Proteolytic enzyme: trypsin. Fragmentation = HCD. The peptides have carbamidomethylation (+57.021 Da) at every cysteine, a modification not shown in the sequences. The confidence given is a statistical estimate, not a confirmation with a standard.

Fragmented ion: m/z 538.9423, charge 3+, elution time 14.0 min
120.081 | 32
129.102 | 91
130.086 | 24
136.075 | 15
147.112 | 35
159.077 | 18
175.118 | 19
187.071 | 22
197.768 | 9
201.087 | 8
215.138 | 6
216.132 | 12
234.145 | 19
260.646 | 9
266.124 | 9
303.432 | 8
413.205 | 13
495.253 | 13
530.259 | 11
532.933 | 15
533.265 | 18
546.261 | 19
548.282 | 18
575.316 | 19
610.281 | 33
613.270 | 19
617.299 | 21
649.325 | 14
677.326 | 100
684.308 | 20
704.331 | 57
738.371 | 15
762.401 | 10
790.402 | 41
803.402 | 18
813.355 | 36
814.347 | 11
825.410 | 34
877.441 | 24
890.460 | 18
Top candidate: VREYELSKDNFSK
Estimated probability: 0.99
Monoisotopic mass: 1613.8049 Da | Bonds covered: 8 of 12 | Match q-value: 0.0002 | Source protein: 60S ribosomal protein L11 (rpl11, A0A2B4S259) | Residues: 101-113
Fragment matches:
y1 147.11
y2 234.15
y4 495.25
y5 610.28
y6 738.37
y7 825.41
y7^2+ 413.21
b4 548.28
b5 677.33
b6 790.40
b7 877.44
y1-H2O 129.10
y1-NH3 130.09
y2-H2O 216.13
b2-NH3^2+ 120.08
a5 649.33
precursor-H2O^3+ 532.93
precursor-NH3^3+ 533.27
imm Y 136.08
Apparently also in the isolation window: HQAFEAEVSANQER [z=3] - y1 175.12, b2 266.12, y4 546.26, b5 613.27, y5 617.30, b6 684.31, y6 704.33, y7 803.40, b7 813.36